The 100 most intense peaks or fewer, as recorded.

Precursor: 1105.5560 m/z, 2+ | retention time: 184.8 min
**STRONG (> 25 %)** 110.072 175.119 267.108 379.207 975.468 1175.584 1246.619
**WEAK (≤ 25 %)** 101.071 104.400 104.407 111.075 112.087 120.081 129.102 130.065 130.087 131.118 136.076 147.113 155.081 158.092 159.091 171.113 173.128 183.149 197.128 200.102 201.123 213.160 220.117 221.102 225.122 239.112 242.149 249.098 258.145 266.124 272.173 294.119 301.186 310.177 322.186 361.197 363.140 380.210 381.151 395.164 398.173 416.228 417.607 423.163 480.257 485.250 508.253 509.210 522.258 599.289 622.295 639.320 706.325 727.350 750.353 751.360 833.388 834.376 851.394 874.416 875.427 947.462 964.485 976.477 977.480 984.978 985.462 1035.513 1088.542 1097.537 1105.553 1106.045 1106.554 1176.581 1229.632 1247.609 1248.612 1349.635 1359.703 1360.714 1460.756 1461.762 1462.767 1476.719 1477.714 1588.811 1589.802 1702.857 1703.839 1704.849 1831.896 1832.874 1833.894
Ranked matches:
* IQHENQTLASITFQNYFR - 99%
Modifications: none
Elemental formula: C99H148N28O30
Theoretical neutral mass: 2209.0916 Da
Bond coverage: 16 of 17
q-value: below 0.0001
Protein: Protein translocase subunit SecA (secA, Q7WFT1)
Position in protein: 365-382
Taxon: Bordetella bronchiseptica
Ion assignments:
101.071 imm Q
110.072 imm H
111.075 imm H isotope
112.087 imm R-17
120.081 imm F
136.076 imm Y
158.092 y1-17
173.128 int(SI-28)
175.119 y1
201.123 int(SI)
225.122 b2-17
239.112 int(HE-28)
242.149 b2
249.098 int(HE-18)
266.124 int(QH)
267.108 int(HE)
322.186 y2
361.197 b3-18
363.140 int(HEN-18)
379.207 b3
380.210 b3 isotope
381.151 int(HEN)
395.164 int(QHE)
480.257 a4
485.250 y3
508.253 b4
509.210 int(QHEN)
599.289 y4
622.295 b5
727.350 y5
750.353 b6
751.360 b6 isotope
833.388 b7-18
834.376 b7-17
851.394 b7
874.416 y6
875.427 y6 isotope
947.462 b8-17
964.485 b8
975.468 y7
976.477 y7 isotope
977.480 y7 2nd isotope
984.978 y16^2
1035.513 b9
1088.542 y8
1105.553 p^2
1106.045 p^2 isotope
1106.554 p^2 2nd isotope
1175.584 y9
1176.581 y9 isotope
1246.619 y10
1359.703 y11
1360.714 y11 isotope
1460.756 y12
1461.762 y12 isotope
1462.767 y12 2nd isotope
1588.811 y13
1589.802 y13 isotope
1702.857 y14
1831.896 y15

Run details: Derived from Bordetella bronchiseptica. Sample details: material: cells; medium: Stainer-Scholte medium. The protein sample was treated with trypsin for digestion. The data come from Q Exactive.